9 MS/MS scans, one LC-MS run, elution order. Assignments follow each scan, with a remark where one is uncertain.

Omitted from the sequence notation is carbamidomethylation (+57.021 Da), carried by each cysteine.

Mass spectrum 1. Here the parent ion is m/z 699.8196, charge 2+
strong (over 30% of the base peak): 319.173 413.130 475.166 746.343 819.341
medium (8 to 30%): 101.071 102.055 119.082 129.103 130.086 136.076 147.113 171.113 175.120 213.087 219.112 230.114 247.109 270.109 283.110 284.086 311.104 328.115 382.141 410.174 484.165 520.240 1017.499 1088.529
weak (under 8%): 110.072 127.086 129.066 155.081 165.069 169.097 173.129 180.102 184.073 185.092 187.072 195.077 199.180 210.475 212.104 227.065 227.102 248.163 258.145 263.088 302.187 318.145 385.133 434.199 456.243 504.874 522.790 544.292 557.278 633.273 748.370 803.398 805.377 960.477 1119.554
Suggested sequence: M(+15.99)YAGTLPTNN(+0.98)GSR
Match confidence: 0.99
PTMs: oxidation on M1 and deamidation on N10 | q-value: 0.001
Assignments: 136.076 = imm Y, 175.120 = y1, 212.104 = int. AGT-H2O, 230.114 = int. AGT, 247.109 = b2-CH4SO, 283.110 = a2, 311.104 = b2, 318.145 = b3-CH4SO, 319.173 = y3, 382.141 = b3, 434.199 = y4, 746.343 = y7, 960.477 = y9, 1017.499 = y10, 1088.529 = y11

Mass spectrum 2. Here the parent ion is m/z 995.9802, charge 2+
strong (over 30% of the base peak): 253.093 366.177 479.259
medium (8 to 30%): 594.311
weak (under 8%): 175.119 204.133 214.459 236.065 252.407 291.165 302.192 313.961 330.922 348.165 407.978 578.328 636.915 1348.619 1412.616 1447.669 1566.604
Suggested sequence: DHILVGGGQDAM(+15.99)SVTTTSGK at M+1
Match confidence: 0.90
PTMs: oxidation on M12 | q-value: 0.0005
Assignments: 204.133 = y2, 253.093 = b2, 291.165 = y3, 348.165 = b3-H2O, 366.177 = b3, 479.259 = b4, 578.328 = b5, 594.311 = y6, 1412.616 = y15

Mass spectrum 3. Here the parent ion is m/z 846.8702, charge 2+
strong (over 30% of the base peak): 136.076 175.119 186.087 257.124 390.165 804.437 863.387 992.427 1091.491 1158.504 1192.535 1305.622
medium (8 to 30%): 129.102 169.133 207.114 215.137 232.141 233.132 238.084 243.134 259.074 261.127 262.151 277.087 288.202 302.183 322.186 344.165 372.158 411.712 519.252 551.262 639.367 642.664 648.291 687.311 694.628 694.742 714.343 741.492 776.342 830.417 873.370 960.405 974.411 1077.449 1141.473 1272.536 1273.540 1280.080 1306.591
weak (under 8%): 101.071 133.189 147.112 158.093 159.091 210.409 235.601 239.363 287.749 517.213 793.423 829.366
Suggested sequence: GQAYNPTSGEYYADR at M+1
Match confidence: 0.98
PTMs: none | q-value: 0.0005
Assignments: 101.071 = imm Q, 136.076 = imm Y, 158.093 = a2, 175.119 = y1, 186.087 = b2, 257.124 = b3, 687.311 = y5, 873.370 = y7, 960.405 = y8, 1141.473 = y10-NH3, 1158.504 = y10, 1272.536 = y11, 1273.540 = y11 isotope

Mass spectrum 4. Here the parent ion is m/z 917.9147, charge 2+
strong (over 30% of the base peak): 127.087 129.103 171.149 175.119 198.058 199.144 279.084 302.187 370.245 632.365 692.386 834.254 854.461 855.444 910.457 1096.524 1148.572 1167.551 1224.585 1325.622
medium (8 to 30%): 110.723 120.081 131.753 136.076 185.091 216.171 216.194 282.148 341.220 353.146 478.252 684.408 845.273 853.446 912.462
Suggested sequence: MM(+15.99)TQTGAGEYDSVALSR at M+2
Match confidence: 0.60
Also possible: M(+15.99)MTQTGAGEYDSVALSR at M+2 [0.40]
Assignments under the best match: 136.076 = imm Y, 175.119 = y1, 279.084 = b2, 632.365 = y6, 910.457 = y8, 1096.524 = y10, 1167.551 = y11, 1224.585 = y12, 1325.622 = y13

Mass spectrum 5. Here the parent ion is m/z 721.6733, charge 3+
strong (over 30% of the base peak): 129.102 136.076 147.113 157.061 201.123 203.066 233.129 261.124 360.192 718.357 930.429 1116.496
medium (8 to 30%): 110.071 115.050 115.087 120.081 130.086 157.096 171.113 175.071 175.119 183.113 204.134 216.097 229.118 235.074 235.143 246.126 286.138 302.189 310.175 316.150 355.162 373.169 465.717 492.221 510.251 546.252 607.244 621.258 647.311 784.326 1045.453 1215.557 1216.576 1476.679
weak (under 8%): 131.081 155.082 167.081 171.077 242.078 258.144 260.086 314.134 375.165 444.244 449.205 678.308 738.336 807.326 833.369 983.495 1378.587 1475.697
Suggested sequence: SDLGVTNPYVADPDAHAEYK at M+1
Match confidence: 0.98
PTMs: none | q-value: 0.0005
Assignments: 110.071 = imm H, 129.102 = y1-H2O, 130.086 = y1-NH3, 136.076 = imm Y, 147.113 = y1, 157.096 = int. GV, 171.113 = int. LG, 175.071 = a2, 183.113 = int. VT-H2O, 201.123 = int. VT, 203.066 = b2, 216.097 = int. TN, 229.118 = int. DL, 233.129 = int. PY-CO, 258.144 = int. GVT, 261.124 = int. PY, 286.138 = int. DLG, 310.175 = y2, 316.150 = b3, 355.162 = b4-H2O, 360.192 = int. PYV, 373.169 = b4, 375.165 = int. NPY, 465.717 = y8^2, 492.221 = int. PDAHA, 510.251 = y4, 546.252 = int. PYVAD, 621.258 = int. PDAHAE, 647.311 = y5, 718.357 = y6, 738.336 = y13^2, 833.369 = y7, 930.429 = y8, 1045.453 = y9, 1116.496 = y10, 1215.557 = y11

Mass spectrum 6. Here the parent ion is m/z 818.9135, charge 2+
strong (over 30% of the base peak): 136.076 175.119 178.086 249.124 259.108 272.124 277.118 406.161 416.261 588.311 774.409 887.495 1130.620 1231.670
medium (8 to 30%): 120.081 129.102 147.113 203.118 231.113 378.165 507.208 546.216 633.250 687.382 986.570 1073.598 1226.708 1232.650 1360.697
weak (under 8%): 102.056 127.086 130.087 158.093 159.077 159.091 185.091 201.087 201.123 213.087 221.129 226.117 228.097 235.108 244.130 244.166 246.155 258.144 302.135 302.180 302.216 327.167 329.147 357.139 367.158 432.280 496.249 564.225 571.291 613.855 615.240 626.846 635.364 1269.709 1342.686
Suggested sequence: (+42.01)-YAETGSVISVGDGIAR
Match confidence: 0.85
PTMs: acetylation on the N-terminus | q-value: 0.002
Assignments: 102.056 = imm E, 136.076 = imm Y, 158.093 = y1-NH3, 159.077 = int. TG, 175.119 = y1, 178.086 = a1, 201.087 = int. AE, 201.123 = int. IS, 226.117 = int. GSV-H2O, 244.130 = int. GSV, 246.155 = y2, 249.124 = a2, 259.108 = b2-H2O, 272.124 = int. VGD, 277.118 = b2, 302.135 = int. AET, 329.147 = int. VGDG, 378.165 = a3, 406.161 = b3, 416.261 = y4, 507.208 = b4, 546.216 = b5-H2O, 564.225 = b5, 571.291 = y6-NH3, 588.311 = y6, 633.250 = b6-H2O, 687.382 = y7, 774.409 = y8, 887.495 = y9, 986.570 = y10, 1073.598 = y11, 1130.620 = y12, 1231.670 = y13, 1342.686 = y14-H2O, 1360.697 = y14

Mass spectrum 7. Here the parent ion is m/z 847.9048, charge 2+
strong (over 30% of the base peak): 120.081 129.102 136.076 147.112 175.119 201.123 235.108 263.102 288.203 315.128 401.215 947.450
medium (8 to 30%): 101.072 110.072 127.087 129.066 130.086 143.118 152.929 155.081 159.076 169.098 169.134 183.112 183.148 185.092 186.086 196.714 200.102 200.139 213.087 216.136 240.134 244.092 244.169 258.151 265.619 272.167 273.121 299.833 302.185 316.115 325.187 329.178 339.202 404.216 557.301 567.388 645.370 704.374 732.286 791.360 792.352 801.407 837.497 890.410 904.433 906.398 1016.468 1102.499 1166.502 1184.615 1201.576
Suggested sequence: AGADIVM(+15.99)LDNFEPER at M+2
Match confidence: 0.99
PTMs: oxidation on M7 | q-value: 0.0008
Assignments: 101.072 = a2, 120.081 = imm F, 129.066 = b2, 175.119 = y1, 200.102 = b3, 244.092 = int. GAD, 315.128 = b4, 401.215 = y3, 791.360 = y6, 906.398 = y7, 1016.468 = b10, 1166.502 = y9, 1201.576 = y10-CH4SO

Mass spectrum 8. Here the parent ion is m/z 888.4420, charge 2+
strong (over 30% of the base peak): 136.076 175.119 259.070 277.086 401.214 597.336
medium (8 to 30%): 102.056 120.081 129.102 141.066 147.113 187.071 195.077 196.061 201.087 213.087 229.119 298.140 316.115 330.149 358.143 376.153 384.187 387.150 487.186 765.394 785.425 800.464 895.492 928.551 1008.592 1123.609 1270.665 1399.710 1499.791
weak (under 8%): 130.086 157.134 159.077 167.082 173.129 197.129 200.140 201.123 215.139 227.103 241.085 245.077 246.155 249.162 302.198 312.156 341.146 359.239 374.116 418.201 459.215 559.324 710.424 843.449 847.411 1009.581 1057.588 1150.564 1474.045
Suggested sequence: EM(+15.99)VEFDLNAIPVPER at M+1
Match confidence: 0.99
PTMs: oxidation on M2 | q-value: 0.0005
Assignments: 102.056 = a1, 120.081 = imm F, 175.119 = y1, 197.129 = int. PV, 201.123 = int. VE-CO, 213.087 = b2-CH4SO, 227.103 = int. PE, 229.119 = int. VE, 259.070 = b2-H2O, 277.086 = b2, 312.156 = b3-CH4SO, 358.143 = b3-H2O, 376.153 = b3, 384.187 = y3-NH3, 401.214 = y3, 487.186 = b4-H2O, 597.336 = y5, 710.424 = y6, 895.492 = y8, 1008.592 = y9, 1123.609 = y10, 1270.665 = y11, 1399.710 = y12

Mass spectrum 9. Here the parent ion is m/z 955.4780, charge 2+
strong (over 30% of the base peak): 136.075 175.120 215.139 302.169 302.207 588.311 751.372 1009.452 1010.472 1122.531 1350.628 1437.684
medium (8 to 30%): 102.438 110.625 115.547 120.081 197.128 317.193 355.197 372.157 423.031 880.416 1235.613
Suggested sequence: ITASVSDLLEEYGVDAAR at M+1
Match confidence: 0.99
PTMs: none | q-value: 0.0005
Assignments: 136.075 = imm Y, 175.120 = y1, 197.128 = b2-H2O, 215.139 = b2, 317.193 = y3, 355.197 = b4-H2O, 588.311 = y6, 751.372 = y7, 880.416 = y8, 1009.452 = y9, 1122.531 = y10, 1235.613 = y11, 1437.684 = y13

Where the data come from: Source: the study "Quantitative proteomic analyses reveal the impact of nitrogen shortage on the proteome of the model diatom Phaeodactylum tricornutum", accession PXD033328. Material from Phaeodactylum tricornutum was analysed. Experimental condition: strain: Pt1 CCMP2561; material: cells; time: 7 days. Protease for the digest: trypsin. Acquisition details: instrument Q Exactive HF, fragmentation HCD.